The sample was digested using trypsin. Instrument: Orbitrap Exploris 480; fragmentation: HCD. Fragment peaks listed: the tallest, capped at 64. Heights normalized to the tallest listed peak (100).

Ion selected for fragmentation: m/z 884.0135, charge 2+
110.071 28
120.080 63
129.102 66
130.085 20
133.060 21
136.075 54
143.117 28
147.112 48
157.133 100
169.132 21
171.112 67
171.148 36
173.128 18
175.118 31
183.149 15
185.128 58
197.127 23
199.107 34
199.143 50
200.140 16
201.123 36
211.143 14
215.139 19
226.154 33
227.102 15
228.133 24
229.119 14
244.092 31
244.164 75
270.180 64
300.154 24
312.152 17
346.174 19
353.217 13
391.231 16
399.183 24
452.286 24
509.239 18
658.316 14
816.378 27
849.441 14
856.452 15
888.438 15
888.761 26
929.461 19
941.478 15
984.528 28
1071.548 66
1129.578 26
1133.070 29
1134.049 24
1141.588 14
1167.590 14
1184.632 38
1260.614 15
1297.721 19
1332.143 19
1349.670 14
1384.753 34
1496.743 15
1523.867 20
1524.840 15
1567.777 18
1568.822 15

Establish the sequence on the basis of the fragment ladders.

The precursor, m/z 884.0135 with charge state 2+, has neutral mass 1766.012 Da.

y ions read from the C-terminal end; the starting point is water plus a proton (19.018):
y1 147.112: +128.094 = K
y2 244.164: +97.052 = P
y3 391.231: +147.067 = F
y 856.452: +465.221 = a gap that this step does not resolve
y 984.528: +128.076 = perhaps K, or Q, or A + G (order unknown)
y 1071.548: +87.020 = S
y 1184.632: +113.084 = L/I
y 1297.721: +113.089 = L/I
y 1384.753: +87.032 = S
The last y ion falls 382.27 short of MH+, which corresponds to a gap that this step does not resolve

We read the b series from the N-terminus, starting from a proton (1.007):
b2 199.143: +198.136 = possibly V + V
b3 270.180: +71.037 = A
b 1523.867: +1253.687 = a gap that this step does not resolve
Going from the last b ion to the whole peptide (MH+ minus water): 225.14 = perhaps K + P (order unknown)

From b 270.180, y 1384.753 and the neutral mass: 113.09 = L/I

So far the sequence reads (198.136 Da)ALSLLS(128.076 Da)(465.221 Da)FPK, with masses in place of the unread parts. L is written for L/I.

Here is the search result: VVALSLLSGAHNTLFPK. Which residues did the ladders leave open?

198.136: VV, 198.137 by calculation
128.076: GA, 128.059 by calculation
465.221: HNTL, 465.234 by calculation
Its calculated mass is 1766.009 Da, and the precursor gives 1766.012.

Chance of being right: 0.99
Peak labels:
| m/z | ion |
|---|---|
| 110.071 | imm. H |
| 120.080 | imm. F |
| 129.102 | y1-H2O |
| 130.085 | y1-NH3 |
| 147.112 | y1 |
| 171.148 | a2 |
| 199.143 | b2 |
| 226.154 | y2-H2O |
| 244.164 | y2 |
| 270.180 | b3 |
| 391.231 | y3 |
| 452.286 | b5-H2O |
| 856.452 | y7 |
| 984.528 | y9 |
| 1071.548 | y10 |
| 1184.632 | y11 |
| 1297.721 | y12 |
| 1384.753 | y13 |
| 1523.867 | b15 |